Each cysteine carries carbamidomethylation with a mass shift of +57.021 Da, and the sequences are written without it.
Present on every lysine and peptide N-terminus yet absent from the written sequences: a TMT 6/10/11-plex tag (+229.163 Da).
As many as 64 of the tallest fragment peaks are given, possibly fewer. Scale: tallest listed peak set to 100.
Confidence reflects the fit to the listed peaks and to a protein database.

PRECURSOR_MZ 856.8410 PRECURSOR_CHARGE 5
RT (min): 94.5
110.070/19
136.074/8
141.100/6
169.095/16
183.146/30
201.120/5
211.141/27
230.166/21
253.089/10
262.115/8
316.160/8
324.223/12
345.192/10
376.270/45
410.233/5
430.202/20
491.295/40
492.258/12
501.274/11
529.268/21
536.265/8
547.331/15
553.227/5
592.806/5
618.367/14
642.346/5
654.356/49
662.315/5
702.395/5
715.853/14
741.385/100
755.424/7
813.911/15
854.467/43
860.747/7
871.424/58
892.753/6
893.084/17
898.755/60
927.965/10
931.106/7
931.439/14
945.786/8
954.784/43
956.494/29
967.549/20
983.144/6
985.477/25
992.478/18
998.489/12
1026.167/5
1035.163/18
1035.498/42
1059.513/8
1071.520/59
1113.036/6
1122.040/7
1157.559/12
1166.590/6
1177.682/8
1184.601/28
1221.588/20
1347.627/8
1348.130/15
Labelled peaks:
y_1 376.270
y_2 491.295
y_3 654.356
y_4 741.385
y_5 854.467
y_6 967.549
y_8 1177.682
b_1 345.192
b_2 492.258
b_4 702.395
b_8 1059.513
b_11++ 715.853
b_13++ 813.911
b_14++ 871.424
b_15++ 927.965
b_16++ 985.477
b_18++ 1071.520
b_19++ 1122.040
b_20++ 1157.559
b_21++ 1221.588
b_23++ 1347.627
b_23+++ 898.755
b_24+++ 931.106
b_25+++ 954.784
b_26+++ 992.478
b_27+++ 1035.163
b_5-H2O 755.424
b_19-H2O++ 1113.036
internal-PA-CO 141.100
internal-PA 169.095
internal-PI-CO 183.146
internal-IS 201.120
internal-PI 211.141
internal-HD 253.089
internal-PLL 324.223
internal-PALQ 410.233
imm. H 110.070
imm. Y 136.074
whole tag 230.166
b_24+++ isotope 931.439
b_27+++ isotope 1035.498
b_23++ isotope 1348.130
Sequence: DFPIANGDRQSPVDIDTATAQHDPALQPLLISYDK
Confidence: 99%
Could also be: none
Modifications: only the fixed ones
Formula: C184[13C]8H301N47[15N]2O61
Calculated mass: 4279.2167 Da
Precursor error: -11.2 ppm
Matched intensity: 79%
Precursor neutral mass: 4279.169 Da
Residues whose order the peaks leave open: P3-I4, A5-D8, R9-S11, P12-V13, T17-A18, H22-D23, P28-L29

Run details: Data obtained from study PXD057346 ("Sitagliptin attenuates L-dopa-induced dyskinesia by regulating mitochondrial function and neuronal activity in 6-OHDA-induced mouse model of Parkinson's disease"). The sample comes from Mus musculus. Sample conditions: run type: fraction series; material: striatum; mixed conditions: vehicle + L-dopa and sitagliptin + L-dopa; fraction: fraction 07. Digestion of the proteins employed trypsin. Instrument: Orbitrap Exploris 240 (fragmentation by HCD).